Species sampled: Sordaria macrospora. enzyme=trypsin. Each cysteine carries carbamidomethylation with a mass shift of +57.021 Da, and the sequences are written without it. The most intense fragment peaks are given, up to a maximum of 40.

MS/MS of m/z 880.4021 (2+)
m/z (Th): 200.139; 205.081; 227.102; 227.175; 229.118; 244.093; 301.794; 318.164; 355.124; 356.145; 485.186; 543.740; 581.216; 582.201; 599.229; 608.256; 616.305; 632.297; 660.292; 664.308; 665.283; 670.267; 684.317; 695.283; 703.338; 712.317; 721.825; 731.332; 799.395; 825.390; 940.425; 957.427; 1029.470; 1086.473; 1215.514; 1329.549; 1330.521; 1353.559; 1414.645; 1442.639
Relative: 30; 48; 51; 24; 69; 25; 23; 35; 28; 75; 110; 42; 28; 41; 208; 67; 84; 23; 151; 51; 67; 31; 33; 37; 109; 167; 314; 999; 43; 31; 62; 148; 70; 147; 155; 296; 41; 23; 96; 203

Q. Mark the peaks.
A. {"205.081": "y2", "318.164": "y3", "1029.470": "y9", "660.292": "b6", "731.332": "b7", "957.427": "b9", "1086.473": "b10", "543.740": "b10++", "1215.514": "b11", "608.256": "b11++", "1329.549": "b12", "665.283": "b12++", "1442.639": "b13", "721.825": "b13++", "632.297": "a6", "703.338": "a7", "1414.645": "a13", "227.102": "internal-PE", "227.175": "internal-LI", "229.118": "internal-ID", "244.093": "internal-EN", "356.145": "internal-PEE", "485.186": "internal-PEEE", "599.229": "internal-PEEEN", "712.317": "internal-PEEENL"}

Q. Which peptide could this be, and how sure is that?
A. DTRDTAAPEEENLIDA, 0.99